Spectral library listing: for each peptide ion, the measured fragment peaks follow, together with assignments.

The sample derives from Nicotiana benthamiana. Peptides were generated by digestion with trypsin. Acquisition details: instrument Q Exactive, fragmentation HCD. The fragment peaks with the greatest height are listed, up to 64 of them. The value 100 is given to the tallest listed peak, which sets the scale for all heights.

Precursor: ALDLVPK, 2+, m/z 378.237
    244.165[100] "y2"
    157.133[65] "a2"
    531.303[54]
    659.361[53]
    571.344[29] "y5"
    175.119[24]
    642.336[21]
    229.118[17]
    185.128[14] "b2"
    226.154[14] "y2-H2O"
    226.119[14]
    201.123[12]
    288.203[10]
    460.266[9]
    370.197[9]
    198.123[8]
    300.155[7] "b3"
    221.128[7]
    343.235[6] "y3"
    257.160[6]
    456.317[6] "y4"
    478.275[6]
    641.352[5]
    251.102[5]
    529.345[5]
    644.376[5]
    158.092[4]
    342.203[4] "int. LDL"
    274.186[4]
    684.429[4] "y6"
    297.156[4]
    173.128[4]
    403.228[4]
    159.091[4]
    258.123[3]
    443.241[3]
    331.210[3]
    321.179[3]
    197.128[3]
    606.311[3]
    167.019[3]
    359.240[2]
    369.157[2]
    351.072[2]
    294.181[2]
    328.188[2] "int. DLV"
    249.124[2]
    386.183[2]
    175.086[2]
    183.112[2]
    187.086[2]
    306.159[2]
    260.197[2]
    209.127[2]
    155.081[2]
    514.275[1]
    385.246[1]
    227.139[1] "y2-NH3"
    199.180[1]
    171.112[1]
    204.134[1]
    266.959[1]
    294.652[1]
    193.097[1]
Confidence in the match: 0.99

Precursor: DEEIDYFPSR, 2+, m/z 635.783
    784.361[100] "y6"
    245.076[74] "b2"
    217.081[54] "a2"
    669.334[54] "y5"
    374.119[50] "b3"
    897.445[45] "y7"
    359.203[37] "y3"
    506.272[31] "y4"
    1026.485[26] "y8"
    215.139[18] "int. EI-CO"
    175.119[16] "y1"
    231.097[14] "int. EE-CO"
    181.060[11]
    342.176[11] "y3-NH3"
    171.112[11]
    853.402[9]
    203.102[9]
    738.375[9]
    986.509[9]
    493.759[8]
    199.071[8]
    356.108[7] "b3-H2O"
    197.128[7]
    221.128[7]
    862.440[7]
    243.134[7] "int. EI"
    590.059[7]
    537.278[6]
    607.282[6]
    1008.480[6] "y8-H2O"
    1000.472[6]
    788.417[5]
    886.465[5]
    926.444[5]
    340.154[5]
    229.118[5] "int. ID"
    199.107[5]
    1030.478[5]
    650.362[4]
    889.463[4]
    975.526[4]
    1039.531[4]
    225.123[4] "int. EI-H2O"
    201.123[4] "int. ID-CO"
    259.092[4] "int. EE"
    797.403[4]
    733.396[4]
    346.125[4] "a3"
    929.456[4]
    199.180[4]
    262.151[4] "y2"
    187.144[4]
    395.204[3]
    358.160[3] "int. EID"
    1165.528[3]
    364.152[3]
    241.081[3] "int. EE-H2O"
    901.427[3]
    158.092[3] "y1-NH3"
    489.246[3] "y4-NH3"
    880.425[3] "y7-NH3"
    185.056[3]
    981.482[3]
    619.644[3]
Confidence in the match: 0.99